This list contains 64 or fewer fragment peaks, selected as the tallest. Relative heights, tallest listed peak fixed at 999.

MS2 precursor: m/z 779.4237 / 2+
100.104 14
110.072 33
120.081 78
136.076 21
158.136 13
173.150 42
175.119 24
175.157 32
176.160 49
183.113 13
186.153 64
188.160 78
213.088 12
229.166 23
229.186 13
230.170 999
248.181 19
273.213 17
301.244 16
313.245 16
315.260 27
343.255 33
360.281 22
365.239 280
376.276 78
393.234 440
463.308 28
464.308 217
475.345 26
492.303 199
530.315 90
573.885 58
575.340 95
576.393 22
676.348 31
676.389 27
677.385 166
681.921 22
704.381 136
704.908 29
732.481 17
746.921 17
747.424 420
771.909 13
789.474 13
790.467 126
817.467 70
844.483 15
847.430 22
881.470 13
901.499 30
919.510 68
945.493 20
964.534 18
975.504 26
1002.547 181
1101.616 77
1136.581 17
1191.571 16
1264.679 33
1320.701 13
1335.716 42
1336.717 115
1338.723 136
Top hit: (+229.16)-YVM(+15.99)ELFD(-18.01)GK(+229.16)
Conf.: 90%
PTMs: a TMT 6/10/11-plex tag on the N-terminus, oxidation on M3, dehydration on D7 and a TMT 6/10/11-plex tag on K9
Bond coverage: 7 of 8
Species: Mus musculus
Stretches of unproven order: D7-G8
Marked peaks:
y1+: 376.276
y3+: 530.315
y4+: 677.385
y5+: 790.467
y6+: 919.510
b1+: 393.234
b2+: 492.303
b5+: 881.470
y6-H2O+: 901.499
y7-CH4SO+: 1002.547
y8-CH4SO+: 1101.616
b3-CH4SO+: 575.340
b4-CH4SO+: 704.381
b5-CH4SO+: 817.467
b6-CH4SO+: 964.534
a1+: 365.239
a2+: 464.308
prec-CH4SO++: 747.424
imm. F: 120.081
imm. Y: 136.076
intact tag: 230.170

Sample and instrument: Sample source (organism): Mus musculus. Experimental condition: strain: C57BL/6 background; material: tibialis anterior muscle; health: mixed: healthy and Duchenne muscular dystrophy models; multiplexed genotypes: wild type, mdx, mdx52 (3 mice each); fraction: IEF fraction 45. Protein cleavage by trypsin. Spectra were recorded on Q Exactive using HCD fragmentation.